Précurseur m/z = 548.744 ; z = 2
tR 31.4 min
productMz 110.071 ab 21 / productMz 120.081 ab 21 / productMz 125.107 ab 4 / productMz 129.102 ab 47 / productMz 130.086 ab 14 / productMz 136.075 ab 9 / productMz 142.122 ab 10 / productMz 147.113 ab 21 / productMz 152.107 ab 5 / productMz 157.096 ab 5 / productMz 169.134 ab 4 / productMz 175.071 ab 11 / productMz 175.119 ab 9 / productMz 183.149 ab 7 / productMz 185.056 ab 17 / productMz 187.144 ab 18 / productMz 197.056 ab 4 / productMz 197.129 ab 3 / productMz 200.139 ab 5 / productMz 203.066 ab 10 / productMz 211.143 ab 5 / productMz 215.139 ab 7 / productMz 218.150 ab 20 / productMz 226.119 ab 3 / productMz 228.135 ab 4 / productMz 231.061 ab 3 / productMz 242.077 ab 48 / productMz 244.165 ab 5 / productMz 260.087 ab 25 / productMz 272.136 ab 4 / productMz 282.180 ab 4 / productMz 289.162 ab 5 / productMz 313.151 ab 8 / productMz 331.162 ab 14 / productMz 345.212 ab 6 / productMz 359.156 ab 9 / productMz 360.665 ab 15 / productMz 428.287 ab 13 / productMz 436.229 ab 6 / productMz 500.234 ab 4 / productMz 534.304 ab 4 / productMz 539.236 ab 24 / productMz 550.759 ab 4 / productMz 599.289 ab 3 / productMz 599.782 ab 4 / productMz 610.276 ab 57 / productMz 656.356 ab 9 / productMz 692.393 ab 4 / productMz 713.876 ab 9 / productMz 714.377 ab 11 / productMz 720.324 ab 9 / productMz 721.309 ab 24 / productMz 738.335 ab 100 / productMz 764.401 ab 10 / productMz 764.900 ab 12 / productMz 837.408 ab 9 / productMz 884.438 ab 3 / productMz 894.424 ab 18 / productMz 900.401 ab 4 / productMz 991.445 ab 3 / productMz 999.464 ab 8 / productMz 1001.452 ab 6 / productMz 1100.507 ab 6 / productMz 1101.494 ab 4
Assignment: DSGVQACFNR [99%]
Modifications: none; Molecular formula: C44H69N15O16S; Calculated monoisotopic mass: 1095.4767 Da; Explained intensity: 59%; Bonds covered: 8 of 9; Source protein: Guanine nucleotide-binding protein G(i) subunit alpha-1 (GNAI1, P63096); Residues whose order the peaks leave open: D1-S2
Peak annotations:
  738.335 y6
  610.276 y5
  242.077 b3-H2O
  129.102 int GV-CO
  260.087 b3
  539.236 y4
  721.309 y6-NH3
  120.081 imm. F
  894.424 y8
  185.056 b2-H2O
  331.162 a4
  175.071 a2
  203.066 b2
  175.119 y1
  359.156 b4
  837.408 y7
  436.229 y3
  289.162 y2
  157.096 int GV
  200.139 int VQ-CO
  272.136 y2-NH3
  228.135 int VQ

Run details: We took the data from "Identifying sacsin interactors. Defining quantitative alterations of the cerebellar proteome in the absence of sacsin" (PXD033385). Species in the dataset: Homo sapiens and Mus musculus. Recorded for this sample: strain: C57BL/6; material: cerebellum; genotype: wild type; extract: whole tissue lysate (8 M urea); method: Orbitrap Exploris 480. The protease used was trypsin. The spectra were recorded with HCD fragmentation.